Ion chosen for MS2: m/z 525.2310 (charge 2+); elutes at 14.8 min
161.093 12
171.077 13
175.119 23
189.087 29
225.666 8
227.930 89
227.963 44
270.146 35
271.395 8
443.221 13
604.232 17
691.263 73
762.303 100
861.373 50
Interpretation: STVASC[+57.0215]MHR[+0.9840]
Confidence: about even, 55%
Not ruled out: none
Measured neutral mass: 1048.447 Da
Peak annotations:
a2	161.09
b2-H2O	171.08
b2	189.09
b3-H2O	270.15
y4	604.23
y5	691.26
y6	762.30
y7	861.37

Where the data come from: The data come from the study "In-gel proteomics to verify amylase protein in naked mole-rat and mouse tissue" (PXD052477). Species in the dataset: Mus musculus and Heterocephalus glaber. The study asks how naked mole-rat hearts handle glycogen under anoxia and whether amylase protein is present in naked mole-rat and mouse organs. Heart, liver and brain homogenates from both species were separated by SDS-PAGE, and bands in the expected amylase size ranges were excised and analysed by proteomics to verify amylase. Sample details: extract: in-gel tryptic digest. Peptides were generated by digestion with trypsin. The peptide ions were fragmented by HCD; the mass spectrometer was Orbitrap Exploris 480.